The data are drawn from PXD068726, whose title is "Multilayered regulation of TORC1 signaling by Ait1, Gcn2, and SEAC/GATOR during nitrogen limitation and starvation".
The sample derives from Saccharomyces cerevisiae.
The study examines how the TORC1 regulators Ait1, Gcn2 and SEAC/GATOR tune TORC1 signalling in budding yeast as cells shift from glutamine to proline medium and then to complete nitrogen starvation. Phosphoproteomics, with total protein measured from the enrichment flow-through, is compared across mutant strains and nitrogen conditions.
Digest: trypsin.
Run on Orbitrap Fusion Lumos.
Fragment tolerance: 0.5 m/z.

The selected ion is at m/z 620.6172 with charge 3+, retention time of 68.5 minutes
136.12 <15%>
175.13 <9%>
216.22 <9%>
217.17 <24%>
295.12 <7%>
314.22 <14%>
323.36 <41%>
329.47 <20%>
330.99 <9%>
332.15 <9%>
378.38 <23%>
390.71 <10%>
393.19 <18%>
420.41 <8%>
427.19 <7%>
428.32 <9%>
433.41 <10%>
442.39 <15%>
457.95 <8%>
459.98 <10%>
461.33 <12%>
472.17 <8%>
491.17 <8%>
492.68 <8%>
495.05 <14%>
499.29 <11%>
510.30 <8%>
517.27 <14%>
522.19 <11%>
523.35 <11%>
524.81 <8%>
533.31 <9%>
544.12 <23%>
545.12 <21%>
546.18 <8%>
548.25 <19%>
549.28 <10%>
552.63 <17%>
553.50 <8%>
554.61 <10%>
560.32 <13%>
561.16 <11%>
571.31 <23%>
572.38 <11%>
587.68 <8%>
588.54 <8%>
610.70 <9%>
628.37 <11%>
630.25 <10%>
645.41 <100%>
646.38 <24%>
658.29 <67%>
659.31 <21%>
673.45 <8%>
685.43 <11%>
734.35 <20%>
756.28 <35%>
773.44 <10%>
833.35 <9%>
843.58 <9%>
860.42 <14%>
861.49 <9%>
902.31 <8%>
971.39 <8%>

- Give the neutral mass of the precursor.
  Evaluating 3 × (m/z − 1.00728) gives 1858.830 Da.

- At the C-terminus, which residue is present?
  K, that is, lysine.

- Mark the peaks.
  y4 at 461.33; y5 at 548.25; y6 at 645.41; y6++ at 323.36; y7 at 773.44; y8 at 860.42; y13++ at 685.43; b3 at 491.17; b6 at 756.28; b7++ at 427.19; b3-H3PO4 at 393.19; b6-H3PO4 at 658.29; b8-H3PO4 at 902.31; y6 13C at 646.38; b6-H3PO4 13C at 659.31; y8 13C at 861.49

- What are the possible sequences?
  1) S(+79.97)RS(+79.97)PPAPFSQPSTGRK: very strong

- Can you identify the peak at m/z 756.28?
  Assignment for m/z 756.28: b6, i.e. the first 6 residues (SRSPPA), charge 1+.